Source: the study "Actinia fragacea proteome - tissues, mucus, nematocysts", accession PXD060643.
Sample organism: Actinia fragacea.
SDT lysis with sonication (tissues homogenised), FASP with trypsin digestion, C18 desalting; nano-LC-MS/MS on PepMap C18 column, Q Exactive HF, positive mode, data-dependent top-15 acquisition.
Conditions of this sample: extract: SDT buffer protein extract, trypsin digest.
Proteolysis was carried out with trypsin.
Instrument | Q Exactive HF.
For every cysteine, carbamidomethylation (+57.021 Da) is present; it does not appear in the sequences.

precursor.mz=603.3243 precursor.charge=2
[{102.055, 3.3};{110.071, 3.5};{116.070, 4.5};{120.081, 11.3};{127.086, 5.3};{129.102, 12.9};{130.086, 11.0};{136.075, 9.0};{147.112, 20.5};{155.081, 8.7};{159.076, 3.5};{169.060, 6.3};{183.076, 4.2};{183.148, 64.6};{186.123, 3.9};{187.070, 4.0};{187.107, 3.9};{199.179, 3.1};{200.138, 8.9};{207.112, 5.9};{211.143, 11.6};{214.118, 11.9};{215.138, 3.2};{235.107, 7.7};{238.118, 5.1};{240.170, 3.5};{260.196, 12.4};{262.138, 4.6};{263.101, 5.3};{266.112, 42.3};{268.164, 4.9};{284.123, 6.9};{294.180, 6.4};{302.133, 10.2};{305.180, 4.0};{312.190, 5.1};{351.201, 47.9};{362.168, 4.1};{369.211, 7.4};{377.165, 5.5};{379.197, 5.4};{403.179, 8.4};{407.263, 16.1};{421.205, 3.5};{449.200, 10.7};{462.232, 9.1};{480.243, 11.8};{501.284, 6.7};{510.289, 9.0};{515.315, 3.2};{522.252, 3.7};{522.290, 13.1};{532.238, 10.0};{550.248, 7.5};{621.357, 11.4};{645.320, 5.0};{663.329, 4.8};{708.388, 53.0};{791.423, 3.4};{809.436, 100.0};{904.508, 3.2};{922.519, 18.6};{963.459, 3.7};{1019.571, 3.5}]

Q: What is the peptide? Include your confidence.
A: {"EGPITSVDFIK": "confident, 99%"}

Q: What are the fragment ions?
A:
147.112  y1
260.196  y2
407.263  y3
522.290  y4
621.357  y5
708.388  y6
809.436  y7
922.519  y8
1019.571  y9
510.289  y9^2
187.070  b2
284.123  b3
129.102  y1-H2O
130.086  y1-NH3
791.423  y7-H2O
904.508  y8-H2O
501.284  y9-H2O^2
169.060  b2-H2O
266.112  b3-H2O
379.197  b4-H2O
480.243  b5-H2O
102.055  a1
159.076  a2
127.086  internal-GP-CO
155.081  internal-GP
183.148  internal-PI-CO
187.107  internal-SV
211.143  internal-PI
215.138  internal-IT
235.107  internal-DF-CO
263.101  internal-DF
268.164  internal-GPI
294.180  internal-PIT-H2O
302.133  internal-SVD
312.190  internal-PIT
362.168  internal-VDF
369.211  internal-GPIT
403.179  internal-TSVD
449.200  internal-SVDF
120.081  imm. F